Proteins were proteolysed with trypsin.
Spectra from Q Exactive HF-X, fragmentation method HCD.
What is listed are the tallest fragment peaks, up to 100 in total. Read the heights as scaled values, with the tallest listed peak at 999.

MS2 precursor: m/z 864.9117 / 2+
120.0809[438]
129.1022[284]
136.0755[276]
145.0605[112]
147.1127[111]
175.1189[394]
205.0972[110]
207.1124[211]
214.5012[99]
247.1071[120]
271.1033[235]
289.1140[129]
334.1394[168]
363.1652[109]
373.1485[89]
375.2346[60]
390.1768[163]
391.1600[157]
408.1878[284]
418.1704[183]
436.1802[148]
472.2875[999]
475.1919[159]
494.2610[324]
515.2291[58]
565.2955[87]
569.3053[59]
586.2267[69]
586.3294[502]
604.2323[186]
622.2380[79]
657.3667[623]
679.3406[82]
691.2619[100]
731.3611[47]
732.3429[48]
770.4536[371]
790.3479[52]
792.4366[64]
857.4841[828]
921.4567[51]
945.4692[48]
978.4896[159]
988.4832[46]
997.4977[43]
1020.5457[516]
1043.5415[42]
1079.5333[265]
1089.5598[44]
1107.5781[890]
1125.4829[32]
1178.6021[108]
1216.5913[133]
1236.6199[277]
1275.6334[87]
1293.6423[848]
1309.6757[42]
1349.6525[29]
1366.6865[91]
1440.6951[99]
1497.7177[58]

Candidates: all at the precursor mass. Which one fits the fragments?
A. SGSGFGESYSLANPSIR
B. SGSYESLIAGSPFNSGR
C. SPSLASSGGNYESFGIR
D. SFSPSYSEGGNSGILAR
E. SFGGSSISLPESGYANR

It is A, SGSGFGESYSLANPSIR.

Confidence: high
Fragment annotation:
120.0809,immonium F
136.0755,immonium Y
145.0605,b2
175.1189,y1
205.0972,int. GF
271.1033,b4-18
289.1140,b4
334.1394,int. FGE
375.2346,y3
391.1600,int. GFGE
408.1878,a5
418.1704,b5-18
436.1802,b5
472.2875,y4
475.1919,b6-18
569.3053,y5-17
586.3294,y5
604.2323,b7-18
657.3667,y6
691.2619,b8-18
770.4536,y7
857.4841,y8
1020.5457,y9
1089.5598,y10-18
1107.5781,y10
1125.4829,b12-18
1236.6199,y11
1275.6334,y12-18
1293.6423,y12
1497.7177,y14